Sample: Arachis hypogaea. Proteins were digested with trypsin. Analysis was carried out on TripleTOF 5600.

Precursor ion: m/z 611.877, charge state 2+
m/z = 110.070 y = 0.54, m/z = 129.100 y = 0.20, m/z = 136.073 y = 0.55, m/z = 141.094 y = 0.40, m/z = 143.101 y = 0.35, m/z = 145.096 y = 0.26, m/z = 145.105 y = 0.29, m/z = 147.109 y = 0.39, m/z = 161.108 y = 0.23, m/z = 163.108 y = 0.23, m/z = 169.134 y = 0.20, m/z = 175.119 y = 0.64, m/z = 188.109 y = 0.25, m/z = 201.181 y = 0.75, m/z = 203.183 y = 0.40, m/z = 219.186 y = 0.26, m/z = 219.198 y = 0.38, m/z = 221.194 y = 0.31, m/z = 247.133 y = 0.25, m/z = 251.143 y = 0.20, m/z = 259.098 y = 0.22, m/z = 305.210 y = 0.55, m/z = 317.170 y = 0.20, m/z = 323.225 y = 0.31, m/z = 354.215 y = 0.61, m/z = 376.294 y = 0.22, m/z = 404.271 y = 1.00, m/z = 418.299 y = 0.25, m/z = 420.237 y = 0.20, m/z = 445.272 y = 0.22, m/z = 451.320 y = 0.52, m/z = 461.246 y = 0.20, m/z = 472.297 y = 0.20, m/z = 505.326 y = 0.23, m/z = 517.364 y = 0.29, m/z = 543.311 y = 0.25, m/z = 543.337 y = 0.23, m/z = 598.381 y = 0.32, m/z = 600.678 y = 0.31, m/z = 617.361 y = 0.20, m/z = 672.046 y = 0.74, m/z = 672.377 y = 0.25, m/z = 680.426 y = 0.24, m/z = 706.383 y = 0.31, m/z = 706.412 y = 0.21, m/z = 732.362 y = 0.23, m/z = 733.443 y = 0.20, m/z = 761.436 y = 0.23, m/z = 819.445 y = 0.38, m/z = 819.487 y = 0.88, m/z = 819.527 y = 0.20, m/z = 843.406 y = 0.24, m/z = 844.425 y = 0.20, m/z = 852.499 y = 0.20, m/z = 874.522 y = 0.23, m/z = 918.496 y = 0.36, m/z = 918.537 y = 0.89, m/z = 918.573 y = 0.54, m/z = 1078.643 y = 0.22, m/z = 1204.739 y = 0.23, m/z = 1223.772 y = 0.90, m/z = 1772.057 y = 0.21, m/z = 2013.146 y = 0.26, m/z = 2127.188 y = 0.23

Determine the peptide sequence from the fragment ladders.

Neutral precursor mass: 1221.739 Da, from m/z 611.877 at charge 2+.

Starting from water plus a proton (19.018), the y series reads from the C-terminus:
y1 175.119: +156.101 = R
y? 472.297: +297.178 = an unresolved gap
y? 706.383: +234.086 = a gap, perhaps A + Y, or F + S, or M(+15.99) + S
y? 819.487: +113.104 = L/I
From the final y ion to the full peptide (MH+): 403.26 = V with the terminal +304.21

b series, reading in from the N-terminus, initial value a proton (1.007):
b2 517.364: +516.357 = a gap, perhaps L/I + V, after taking off the terminal +304.21
b3 680.426: +163.062 = Y
b5 852.499: +172.073 = a gap, perhaps A + T
Gap from the last b ion to MH+ - H2O: 352.24 = an unresolved gap

Given the precursor mass, the b ion at 680.426 and the y ion at 472.297 break bonds that are 71.03 apart: A
Given the precursor mass, the b ion at 852.499 and the y ion at 472.297 break bonds that are 101.04 apart: T
Given the precursor mass, the b ion at 852.499 and the y ion at 175.119 break bonds that are 196.14 apart: a gap, perhaps P + V

That gives (+304.21)-VLYAT[gap 196.14]R; these steps do not settle the rest. L is written for L/I.

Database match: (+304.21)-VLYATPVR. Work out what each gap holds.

- PV: calculated 196.121, observed 196.14
Its calculated mass is 1221.739 Da, and the precursor gives 1221.739.

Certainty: 99%
Fragment assignments:
mz,ion
819.487,y7
175.119,y1
354.215,y3-NH3
305.210,tag ion
136.073,Imm-Y
706.383,y6
517.364,b2
680.426,b3
852.499,b5
733.443,b4-H2O
472.297,y4